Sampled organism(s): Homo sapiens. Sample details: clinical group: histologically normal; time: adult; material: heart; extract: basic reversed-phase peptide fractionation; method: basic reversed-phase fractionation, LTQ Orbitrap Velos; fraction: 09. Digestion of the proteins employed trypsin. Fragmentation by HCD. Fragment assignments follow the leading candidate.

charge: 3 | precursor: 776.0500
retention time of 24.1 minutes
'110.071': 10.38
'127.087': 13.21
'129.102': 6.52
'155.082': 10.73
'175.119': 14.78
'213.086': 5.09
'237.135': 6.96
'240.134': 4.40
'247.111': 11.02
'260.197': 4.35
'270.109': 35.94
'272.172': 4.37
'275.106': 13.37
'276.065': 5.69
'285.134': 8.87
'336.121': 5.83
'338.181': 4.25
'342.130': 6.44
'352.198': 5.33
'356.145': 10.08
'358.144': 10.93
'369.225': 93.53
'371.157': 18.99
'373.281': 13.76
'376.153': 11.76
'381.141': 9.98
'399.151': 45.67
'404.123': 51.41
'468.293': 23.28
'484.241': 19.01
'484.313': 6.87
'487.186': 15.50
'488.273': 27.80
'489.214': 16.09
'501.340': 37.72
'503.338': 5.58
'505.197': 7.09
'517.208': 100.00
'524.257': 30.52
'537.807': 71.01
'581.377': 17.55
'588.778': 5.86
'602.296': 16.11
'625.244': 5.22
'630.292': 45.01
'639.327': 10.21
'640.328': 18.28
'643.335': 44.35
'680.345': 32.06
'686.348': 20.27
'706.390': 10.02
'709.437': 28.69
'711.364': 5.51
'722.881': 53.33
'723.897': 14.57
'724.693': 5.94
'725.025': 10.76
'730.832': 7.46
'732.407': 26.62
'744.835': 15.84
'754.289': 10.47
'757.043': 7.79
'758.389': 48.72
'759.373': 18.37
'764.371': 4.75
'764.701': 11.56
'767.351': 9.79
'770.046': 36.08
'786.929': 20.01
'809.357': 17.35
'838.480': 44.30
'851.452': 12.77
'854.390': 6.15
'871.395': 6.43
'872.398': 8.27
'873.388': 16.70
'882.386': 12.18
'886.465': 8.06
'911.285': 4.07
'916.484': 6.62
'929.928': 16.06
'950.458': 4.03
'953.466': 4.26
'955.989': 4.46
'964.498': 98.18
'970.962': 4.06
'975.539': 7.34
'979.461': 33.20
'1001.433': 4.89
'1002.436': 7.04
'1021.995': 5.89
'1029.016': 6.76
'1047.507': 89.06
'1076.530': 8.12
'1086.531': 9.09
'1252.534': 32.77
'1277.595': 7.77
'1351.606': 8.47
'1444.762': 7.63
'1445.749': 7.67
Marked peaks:
964.498  y17^2
369.225  y3
537.807  y9^2
722.881  y13^2
399.151  b4
838.480  y7
770.046  precursor-H2O^3
270.109  b3
979.461  b18^2
1252.534  b12
709.437  y6
488.273  y8^2
468.293  y4
686.348  y18^3
786.929  y14^2
484.241  int PEEK
371.157  a4
581.377  y5
809.357  b15^2
873.388  b16^2
929.928  b17^2
744.835  b14^2
175.119  y1
127.087  a2
851.452  y15^2
882.386  b8
725.025  y19^3 iso1
155.082  b2
754.289  b7
110.071  imm(H)
356.145  int EPE
381.141  b4-H2O
1086.531  y19^2
1351.606  b13
757.043  y20^3
1444.762  y13
975.539  y8
237.135  int VH
1029.016  y18^2
342.130  int PDE
854.390  a8
724.693  y19^3
352.198  y3-NH3
625.244  b6
213.086  int PD
955.989  y17-NH3^2
272.172  y2
Sequence: GPDEPEEKPASDVHEQLVPPR, probability 99%
Modifications: none
Monoisotopic mass: 2325.1237 Da
Precursor mass error: +1.9 ppm
Share of listed intensity explained: 53%
Organism: Homo sapiens
Residues whose order the peaks leave open: P5-E6, P9-D12